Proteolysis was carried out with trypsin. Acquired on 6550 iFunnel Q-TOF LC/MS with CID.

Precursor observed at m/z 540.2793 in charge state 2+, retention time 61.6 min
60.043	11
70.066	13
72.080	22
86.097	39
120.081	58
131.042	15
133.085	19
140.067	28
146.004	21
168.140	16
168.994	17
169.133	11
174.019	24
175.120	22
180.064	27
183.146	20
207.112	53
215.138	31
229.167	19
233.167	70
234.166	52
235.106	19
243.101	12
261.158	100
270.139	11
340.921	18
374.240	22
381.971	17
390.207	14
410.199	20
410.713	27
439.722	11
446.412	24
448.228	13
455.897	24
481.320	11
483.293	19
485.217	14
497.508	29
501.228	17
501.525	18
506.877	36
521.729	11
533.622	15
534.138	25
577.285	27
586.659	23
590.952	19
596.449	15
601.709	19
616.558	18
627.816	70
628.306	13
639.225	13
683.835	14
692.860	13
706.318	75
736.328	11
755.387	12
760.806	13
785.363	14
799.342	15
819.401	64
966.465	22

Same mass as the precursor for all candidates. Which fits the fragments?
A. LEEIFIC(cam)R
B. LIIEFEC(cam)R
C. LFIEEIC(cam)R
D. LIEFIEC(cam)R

Choose C, LFIEEIC(cam)R. Matching the b and y ions to the spectrum gives 3 for A, 2 for B, 9 for C and 3 for D.

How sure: firm
Interpreted peaks: 261.16 [b2]; 706.32 [y5]; 233.17 [a2]; 819.40 [y6]; 120.08 [F immonium]; 86.10 [L/I immonium]; 577.29 [y4]; 966.47 [y7]; 175.12 [y1]; 374.24 [b3]; 410.20 [y6²⁺]; 448.23 [y3]